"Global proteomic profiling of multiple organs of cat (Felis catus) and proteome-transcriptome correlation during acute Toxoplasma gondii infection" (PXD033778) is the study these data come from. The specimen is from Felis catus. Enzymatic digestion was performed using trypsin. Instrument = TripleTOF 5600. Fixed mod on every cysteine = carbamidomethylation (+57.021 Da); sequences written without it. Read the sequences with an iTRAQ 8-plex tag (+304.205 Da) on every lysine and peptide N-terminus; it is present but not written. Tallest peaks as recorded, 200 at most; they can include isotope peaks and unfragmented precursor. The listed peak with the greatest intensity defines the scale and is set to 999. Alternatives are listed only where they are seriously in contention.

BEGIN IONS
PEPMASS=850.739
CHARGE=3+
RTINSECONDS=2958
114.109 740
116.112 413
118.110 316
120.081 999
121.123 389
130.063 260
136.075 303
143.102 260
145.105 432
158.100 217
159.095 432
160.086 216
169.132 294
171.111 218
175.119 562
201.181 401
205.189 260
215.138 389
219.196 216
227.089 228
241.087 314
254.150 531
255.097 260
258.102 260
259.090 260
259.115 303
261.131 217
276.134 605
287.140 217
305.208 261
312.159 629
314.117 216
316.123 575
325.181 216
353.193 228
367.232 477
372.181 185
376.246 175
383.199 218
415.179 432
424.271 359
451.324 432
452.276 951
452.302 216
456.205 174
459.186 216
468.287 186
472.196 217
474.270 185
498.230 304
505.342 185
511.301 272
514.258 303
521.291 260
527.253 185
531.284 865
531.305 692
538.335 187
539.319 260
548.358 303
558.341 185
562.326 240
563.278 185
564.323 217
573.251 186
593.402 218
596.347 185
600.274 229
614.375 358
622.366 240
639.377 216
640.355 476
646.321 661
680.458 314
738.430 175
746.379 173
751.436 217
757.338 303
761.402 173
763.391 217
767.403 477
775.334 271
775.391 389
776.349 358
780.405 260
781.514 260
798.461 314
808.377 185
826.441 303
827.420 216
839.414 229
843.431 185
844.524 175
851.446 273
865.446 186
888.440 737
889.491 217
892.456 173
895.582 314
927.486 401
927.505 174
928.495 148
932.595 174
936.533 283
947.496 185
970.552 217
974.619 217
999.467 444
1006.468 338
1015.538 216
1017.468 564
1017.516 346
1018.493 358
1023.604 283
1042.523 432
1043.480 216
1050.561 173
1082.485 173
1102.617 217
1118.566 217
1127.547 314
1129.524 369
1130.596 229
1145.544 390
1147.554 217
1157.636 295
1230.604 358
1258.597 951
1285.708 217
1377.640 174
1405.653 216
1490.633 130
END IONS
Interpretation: FSTWTDSEFQELEDGGLER
Assignment confidence: 99%
Not ruled out: none in contention
Matched intensity: 30%
Backbone bonds with an ion: 15 of 18
Species: Felis catus
Neutral mass: 2549.195 Da
Annotation: tag reporter at 114.11; tag reporter at 116.11; tag reporter at 118.11; tag reporter at 121.12; y1 at 175.12; y2-NH3 at 287.14; internal-LEDG at 415.18; b1 at 452.28; y4 at 474.27; y5-NH3 at 514.26; y5 at 531.28; b2 at 539.32; b3 at 640.36; y6 at 646.32; y7-H2O at 757.34; b4 at 826.44; y8 at 888.44; b5 at 927.49; b5 isotope at 928.50; y9-H2O at 999.47; y9 at 1017.47; b6 at 1042.52; y10-H2O at 1127.55; b7 at 1129.52; y10 at 1145.54; b8 at 1258.60; b9 at 1405.65